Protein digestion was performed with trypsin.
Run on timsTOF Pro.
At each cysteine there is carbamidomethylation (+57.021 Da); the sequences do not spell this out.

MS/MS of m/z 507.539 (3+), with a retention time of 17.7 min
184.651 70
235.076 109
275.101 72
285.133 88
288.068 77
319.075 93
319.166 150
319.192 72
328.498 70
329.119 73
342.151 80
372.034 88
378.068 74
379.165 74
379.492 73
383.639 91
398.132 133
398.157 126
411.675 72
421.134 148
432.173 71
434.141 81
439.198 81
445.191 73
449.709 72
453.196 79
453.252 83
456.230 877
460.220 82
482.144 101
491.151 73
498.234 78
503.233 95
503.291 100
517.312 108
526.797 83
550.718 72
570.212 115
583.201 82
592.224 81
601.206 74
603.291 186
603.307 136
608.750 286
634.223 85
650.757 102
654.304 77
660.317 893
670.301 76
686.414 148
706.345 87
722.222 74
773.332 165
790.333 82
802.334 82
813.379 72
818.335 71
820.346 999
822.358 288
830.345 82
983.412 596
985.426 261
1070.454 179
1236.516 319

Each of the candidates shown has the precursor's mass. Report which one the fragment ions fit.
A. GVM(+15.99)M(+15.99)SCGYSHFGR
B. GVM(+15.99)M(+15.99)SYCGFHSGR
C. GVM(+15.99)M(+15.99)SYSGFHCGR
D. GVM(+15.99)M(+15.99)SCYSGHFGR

B

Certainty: 0.99
Assignments: int M(+15.99)S at 235.076 | int FH at 285.133 | y3 at 319.166 | y4-NH3 at 439.198 | y4 at 456.230 | y5 at 603.307 | y6 at 660.317 | y7-H2O at 802.334 | y7 at 820.346 | y8 at 983.412 | y9 at 1070.454